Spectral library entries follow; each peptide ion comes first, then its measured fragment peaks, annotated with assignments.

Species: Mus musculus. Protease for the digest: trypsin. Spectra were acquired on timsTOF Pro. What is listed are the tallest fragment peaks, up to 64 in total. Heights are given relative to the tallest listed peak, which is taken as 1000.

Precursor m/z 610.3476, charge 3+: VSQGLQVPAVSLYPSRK
<pre>
1117.639/1000 y10
850.480/506 y7
487.298/462 y4
650.363/378 y5
1221.597/299
1218.617/275
763.446/249 y6
1219.700/184
613.331/180 b6
1514.872/168 y14
712.404/142 b7
1216.744/140
299.174/122 internal-QGL
1625.915/112 y15-17
694.391/109 b7-18
949.547/108 y8
1344.769/88 y12
1020.586/87 y9
596.302/86 b6-17
664.378/85 y12-17^2
880.492/74 b9
865.483/70 y16^2
1676.933/64
566.323/59
526.295/57
509.278/54
1357.712/53
516.266/53
647.381/51
514.269/50
479.226/50
426.243/49
1642.930/48 y15
497.299/47
470.271/47 y4-17
468.265/47
832.463/46 y7-18
1703.893/45
595.318/44 b6-18
722.383/41
410.206/41
273.125/40
676.376/39
991.508/38
657.356/38
692.370/37
727.437/37
644.330/36
539.262/36
337.181/35
793.444/35
862.476/35 b9-18
457.281/34
577.317/33
1425.792/33
398.242/32 internal-GLQV
1496.839/32
485.281/31
684.401/31 a7
856.486/31 y16-18^2
282.155/31
666.398/30
478.258/30
502.279/30 y9-17^2
</pre>
ID confidence: 99%

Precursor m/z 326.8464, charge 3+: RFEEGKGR
<pre>
433.219/1000 b3
405.224/957 a3
417.256/850 y4
534.266/542 a4
546.297/409 y5
562.261/388 b4
304.176/387 b2
360.235/317 y3
276.183/312 a2
528.288/270 y5-18
619.284/251 b5
400.230/234 y4-17
232.141/220 y2
591.289/216 a5
259.155/169
517.242/167
831.382/150
675.343/148 y6
388.197/148
343.210/128 y3-17
483.268/115
556.284/112
573.276/112
636.309/107
601.276/100 b5-18
427.237/91
415.211/87 b3-18
657.328/85 y6-18
639.317/84
287.151/83 b2-17
511.263/82
544.233/81
743.397/76
822.414/71 y7
432.236/61
741.379/57
583.260/55
813.451/55
529.275/54 y5-17
516.256/53
555.269/52
641.390/48
574.264/45
217.135/43
999.545/43
264.649/42 y5-18^2
797.377/42
538.245/41
354.182/38
382.216/38
450.246/38
365.196/37
602.263/35 b5-17
357.225/35
747.385/32 b6
322.194/32
435.226/31
819.410/30
618.299/30
303.194/28
468.257/28
621.287/28
997.448/28
513.255/27
</pre>
ID confidence: 90%